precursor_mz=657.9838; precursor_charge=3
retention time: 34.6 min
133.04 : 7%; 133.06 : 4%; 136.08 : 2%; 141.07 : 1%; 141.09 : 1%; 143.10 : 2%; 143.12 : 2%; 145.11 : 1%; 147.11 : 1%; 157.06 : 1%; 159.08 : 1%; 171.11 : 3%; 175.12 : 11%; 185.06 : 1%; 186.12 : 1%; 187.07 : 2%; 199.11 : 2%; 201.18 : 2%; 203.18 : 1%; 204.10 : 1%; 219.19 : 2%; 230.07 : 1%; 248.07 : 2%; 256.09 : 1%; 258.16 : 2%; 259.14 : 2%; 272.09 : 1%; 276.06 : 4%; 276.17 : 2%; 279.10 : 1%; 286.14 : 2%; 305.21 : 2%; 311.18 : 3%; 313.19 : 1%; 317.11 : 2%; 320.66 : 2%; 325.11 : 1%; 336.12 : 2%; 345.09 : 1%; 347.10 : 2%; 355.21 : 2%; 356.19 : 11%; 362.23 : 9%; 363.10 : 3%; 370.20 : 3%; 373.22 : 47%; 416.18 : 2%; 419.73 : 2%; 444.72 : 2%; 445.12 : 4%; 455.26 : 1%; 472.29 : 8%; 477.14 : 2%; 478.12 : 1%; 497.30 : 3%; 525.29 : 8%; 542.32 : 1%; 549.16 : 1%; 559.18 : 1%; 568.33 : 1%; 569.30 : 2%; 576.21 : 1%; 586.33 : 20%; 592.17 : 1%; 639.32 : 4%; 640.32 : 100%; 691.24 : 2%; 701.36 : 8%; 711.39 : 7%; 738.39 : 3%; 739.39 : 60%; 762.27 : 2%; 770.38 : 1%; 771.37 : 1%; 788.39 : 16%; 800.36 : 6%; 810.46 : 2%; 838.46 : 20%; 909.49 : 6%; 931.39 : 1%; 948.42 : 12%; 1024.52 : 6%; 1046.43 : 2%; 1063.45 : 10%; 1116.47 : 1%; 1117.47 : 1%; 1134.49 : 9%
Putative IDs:
1. (+304.21)-GYDVVADC(+57.02)SDNVPTR	secure
PTMs: an iTRAQ 8-plex tag on the N-terminus and carbamidomethylation on C8
Calculated monoisotopic mass: 1970.9311 Da
Error: -0.8 ppm
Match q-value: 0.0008
Protein match: Adenylyltransferase and sulfurtransferase MOCS3 (Mocs3, A0ABK0L1R3)
Residues: 264-278
Measured neutral mass: 1970.930 Da
Ion assignments:
y1 175.12
y2 276.17
y3 373.22
y4 472.29
y5 586.33
y6 701.36
y7 788.39
y8 948.42
y9 1063.45
y10 1134.49
b1 362.23
b2 525.29
b3 640.32
b4 739.39
b5 838.46
b6 909.49
b7 1024.52
y2-H2O 258.16
y2-NH3 259.14
y3-H2O 355.21
y3-NH3 356.19
y5-NH3 569.30
y7-H2O 770.38
y7-NH3 771.37
y8-NH3 931.39
y9-NH3 1046.43
y10-H2O 1116.47
a2 497.30
a4 711.39
a5 810.46
int. VA-CO 143.12
int. AD-CO 159.08
int. VA 171.11
int. AD 187.07
int. PT 199.11
int. DN 230.07
int. C(+57.02)S 248.07
int. DC(+57.02) 276.06
int. YD 279.10
int. VAD 286.14
int. SDN 317.11
int. DC(+57.02)S-H2O 345.09
int. ADC(+57.02) 347.10
int. DC(+57.02)S 363.10
int. SDNV 416.18
int. C(+57.02)SDN 477.14
int. DC(+57.02)SD 478.12
imm. C(cam) 133.04
imm. Y 136.08
tag ion 305.21
y10-H2O M+1 1117.47

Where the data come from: Derived from Rattus rattus. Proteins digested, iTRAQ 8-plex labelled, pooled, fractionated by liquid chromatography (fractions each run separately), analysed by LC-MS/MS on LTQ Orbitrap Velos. Experimental condition: material: INS-1E insulinoma cells; strain: INS-1E. Protease used: trypsin. MS2 spectra: HCD, acquired on LTQ Orbitrap Velos.